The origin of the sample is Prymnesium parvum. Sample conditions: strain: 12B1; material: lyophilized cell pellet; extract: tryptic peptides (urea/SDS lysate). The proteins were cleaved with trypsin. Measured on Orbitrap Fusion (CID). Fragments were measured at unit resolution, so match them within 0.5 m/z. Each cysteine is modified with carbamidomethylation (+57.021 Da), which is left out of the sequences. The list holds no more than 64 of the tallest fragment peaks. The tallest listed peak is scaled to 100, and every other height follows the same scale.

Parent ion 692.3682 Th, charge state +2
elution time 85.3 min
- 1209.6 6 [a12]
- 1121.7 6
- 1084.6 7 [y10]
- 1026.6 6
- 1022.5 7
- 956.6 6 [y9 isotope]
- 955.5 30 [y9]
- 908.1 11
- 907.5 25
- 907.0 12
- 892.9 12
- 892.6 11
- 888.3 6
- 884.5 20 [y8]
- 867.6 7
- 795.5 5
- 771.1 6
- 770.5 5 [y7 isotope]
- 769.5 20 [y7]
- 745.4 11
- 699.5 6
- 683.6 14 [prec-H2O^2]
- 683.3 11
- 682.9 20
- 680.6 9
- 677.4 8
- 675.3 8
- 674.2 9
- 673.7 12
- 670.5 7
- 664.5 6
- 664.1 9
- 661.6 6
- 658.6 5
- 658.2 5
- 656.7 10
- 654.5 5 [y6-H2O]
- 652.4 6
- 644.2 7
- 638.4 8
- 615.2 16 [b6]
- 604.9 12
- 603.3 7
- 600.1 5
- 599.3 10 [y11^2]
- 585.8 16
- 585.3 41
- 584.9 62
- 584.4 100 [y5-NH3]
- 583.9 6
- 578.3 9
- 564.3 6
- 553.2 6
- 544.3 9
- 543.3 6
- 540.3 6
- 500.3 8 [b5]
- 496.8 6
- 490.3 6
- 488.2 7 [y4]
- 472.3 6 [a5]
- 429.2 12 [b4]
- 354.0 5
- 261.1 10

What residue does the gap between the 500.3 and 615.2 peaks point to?
For a gap of 114.9, the match is aspartate (D), with residue mass 115.0.

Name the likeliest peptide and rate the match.
ADLEADPAIELVK
Reliability: 0.99

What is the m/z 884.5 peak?
The signal at m/z 884.5 corresponds to y8, namely the last 8 residues (DPAIELVK), charge 1+.

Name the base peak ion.
m/z 584.4 is identified as y5-NH3, representing the last 5 residues (IELVK), charge 1+ after loss of ammonia.

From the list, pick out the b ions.
b4, b5 and b6.